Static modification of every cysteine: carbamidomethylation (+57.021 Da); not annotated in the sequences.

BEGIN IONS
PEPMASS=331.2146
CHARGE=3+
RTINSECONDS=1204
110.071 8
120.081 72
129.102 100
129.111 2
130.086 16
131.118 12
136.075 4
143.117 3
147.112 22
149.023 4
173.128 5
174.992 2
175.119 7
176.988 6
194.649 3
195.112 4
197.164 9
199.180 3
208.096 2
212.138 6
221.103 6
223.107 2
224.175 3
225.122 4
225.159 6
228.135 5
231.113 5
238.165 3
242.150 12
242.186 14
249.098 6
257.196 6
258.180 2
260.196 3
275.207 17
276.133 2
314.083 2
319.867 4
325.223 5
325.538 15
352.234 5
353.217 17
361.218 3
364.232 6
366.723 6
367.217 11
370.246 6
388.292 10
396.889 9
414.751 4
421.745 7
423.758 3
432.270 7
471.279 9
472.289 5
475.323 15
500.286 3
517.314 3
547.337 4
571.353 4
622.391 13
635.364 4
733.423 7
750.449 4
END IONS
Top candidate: KLQFSLKK
Match confidence: 0.99
Other candidates: none in contention
PTMs: none
Matched intensity: 71%
Cleavages seen: 7 of 7
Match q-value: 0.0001
Protein match: Transcription factor BTF3 (BTF3, P20290)
Location: 87-94
Measured neutral mass: 990.622 Da
Fragment matches:
129.102: y_1-H2O
120.081: Imm-F
147.112: y_1
353.217: b_3-NH3
275.207: y_2
130.086: y_1-NH3
475.323: y_4
325.538: p-NH3(3+)
242.186: b_2
622.391: y_5
242.150: internal-LQ
367.217: y_6-NH3(2+)
388.292: y_3
432.270: y_7(2+)
733.423: y_6-NH3
225.159: b_2-NH3
366.723: y_6-H2O(2+)
370.246: b_3
257.196: y_2-H2O
352.234: b_3-H2O
750.449: y_6
414.751: b_7-NH3(2+)
423.758: y_7-NH3(2+)
238.165: y_4(2+)
517.314: b_4
194.649: y_3(2+)
224.175: b_2-H2O
500.286: b_4-NH3
276.133: internal-QF
258.180: y_2-NH3

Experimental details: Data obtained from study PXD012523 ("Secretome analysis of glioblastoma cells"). Organism(s): Homo sapiens. Conditions of this sample: strain: LN308 glioblastoma cell line; material: conditioned medium (secretome); medium: serum-free DMEM; extract: ethanol-precipitated proteins, tryptic digest. Digested with trypsin. Which instrument and fragmentation? Q Exactive and HCD.